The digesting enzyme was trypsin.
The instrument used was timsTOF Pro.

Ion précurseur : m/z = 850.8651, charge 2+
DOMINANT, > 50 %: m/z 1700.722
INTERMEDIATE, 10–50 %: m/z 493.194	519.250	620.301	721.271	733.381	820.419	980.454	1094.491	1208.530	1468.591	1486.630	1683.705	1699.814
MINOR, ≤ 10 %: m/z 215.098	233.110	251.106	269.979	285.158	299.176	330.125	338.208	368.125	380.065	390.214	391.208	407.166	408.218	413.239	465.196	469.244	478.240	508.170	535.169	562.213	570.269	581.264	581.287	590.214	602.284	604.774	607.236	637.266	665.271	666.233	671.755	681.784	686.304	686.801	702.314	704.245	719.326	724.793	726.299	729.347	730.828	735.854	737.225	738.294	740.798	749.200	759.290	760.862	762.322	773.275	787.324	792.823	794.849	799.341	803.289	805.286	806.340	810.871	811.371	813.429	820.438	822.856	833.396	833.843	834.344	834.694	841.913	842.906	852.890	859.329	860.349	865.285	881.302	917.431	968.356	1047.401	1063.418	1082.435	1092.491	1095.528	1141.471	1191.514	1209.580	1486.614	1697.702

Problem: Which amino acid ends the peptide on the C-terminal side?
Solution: It is arginine (R).

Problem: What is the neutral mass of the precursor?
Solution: Taking the proton mass 1.00728 off the m/z and then multiplying by 2 gives 1699.716 Da.

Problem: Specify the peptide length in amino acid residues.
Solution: Number of residues: 14.

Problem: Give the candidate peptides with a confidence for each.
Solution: DVDYNNC[Carbamidomethyl]SITENTR
Confidence: near certain, 99%

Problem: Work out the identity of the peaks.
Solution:
1700.722 → precursor+
620.301 → y5+
820.419 → y7+
1468.591 → y12-H2O+
1208.530 → y10+
519.250 → y4+
1094.491 → y9+
1486.630 → y12+
733.381 → y6+
980.454 → y8+
493.194 → b4+
721.271 → b6+
590.214 → b5-NH3+
330.125 → b3+
686.801 → y11++ iso1
1063.418 → b9-H2O+
390.214 → y3+
607.236 → b5+
968.356 → b8+
686.304 → y11++
604.774 → y10++
465.196 → a4+
1191.514 → y10-NH3+
881.302 → b7+
704.245 → b6-NH3+
602.284 → y5-H2O+

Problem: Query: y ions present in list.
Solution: y3, y4, y5, y6, y7, y8, y9, y10, y11 and y12.

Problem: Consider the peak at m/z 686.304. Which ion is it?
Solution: m/z 686.304 is assigned as y11++, that is, the last 11 residues (YNNCSITENTR), charge 2+.

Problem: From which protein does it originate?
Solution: phosphoenolpyruvate carboxykinase (ATP) (PBANKA_1355900, A0A509AQU4), residues 345 to 358.

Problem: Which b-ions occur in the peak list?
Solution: b3, b4, b5, b6, b7 and b8.